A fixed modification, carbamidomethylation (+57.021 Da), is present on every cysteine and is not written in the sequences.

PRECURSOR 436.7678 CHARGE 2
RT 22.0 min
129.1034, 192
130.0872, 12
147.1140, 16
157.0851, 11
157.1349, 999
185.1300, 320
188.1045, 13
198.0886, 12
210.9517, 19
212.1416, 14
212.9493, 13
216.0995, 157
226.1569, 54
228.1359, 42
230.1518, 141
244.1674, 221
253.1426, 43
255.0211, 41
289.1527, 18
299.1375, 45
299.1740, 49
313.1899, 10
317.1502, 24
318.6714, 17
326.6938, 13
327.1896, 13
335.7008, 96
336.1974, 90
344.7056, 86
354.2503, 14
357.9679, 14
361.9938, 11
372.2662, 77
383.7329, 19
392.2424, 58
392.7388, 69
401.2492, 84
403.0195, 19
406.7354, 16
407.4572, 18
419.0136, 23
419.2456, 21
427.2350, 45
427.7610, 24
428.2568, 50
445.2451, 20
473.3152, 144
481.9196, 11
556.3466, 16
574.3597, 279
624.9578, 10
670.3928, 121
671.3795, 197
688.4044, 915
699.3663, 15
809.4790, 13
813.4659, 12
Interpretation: ALNTTKPK [secure]
PTMs: none
Chemical formula: C38H69N11O12
Calculated monoisotopic mass: 871.5127 Da
Precursor mass error: +9.5 ppm
Cleavages seen: 7 of 7
Measured neutral mass: 871.521 Da
Peak labels: 129.1034 is y(1)-H2O, 130.0872 is y(1)-NH3, 147.1140 is y(1), 157.1349 is a(2), 185.1300 is b(2), 188.1045 is internal-NT-CO, 198.0886 is internal-NT-H2O, 212.1416 is internal-TK-H2O, 216.0995 is internal-NT, 226.1569 is y(2)-H2O, 228.1359 is internal-LN, 230.1518 is internal-TK, 244.1674 is y(2), 299.1375 is internal-NTT-H2O, 299.1740 is b(3), 317.1502 is internal-NTT, 335.7008 is y(6)-H2O++, 344.7056 is y(6)++, 354.2503 is y(3)-H2O, 372.2662 is y(3), 392.2424 is y(7)-H2O++, 392.7388 is y(7)-NH3++, 401.2492 is y(7)++, 427.7610 is p-H2O++, 428.2568 is p-NH3++, 445.2451 is internal-NTTK, 473.3152 is y(4), 556.3466 is y(5)-H2O, 574.3597 is y(5), 670.3928 is y(6)-H2O, 671.3795 is y(6)-NH3, 688.4044 is y(6)

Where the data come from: Source species: Homo sapiens. Fragmentation was done with HCD.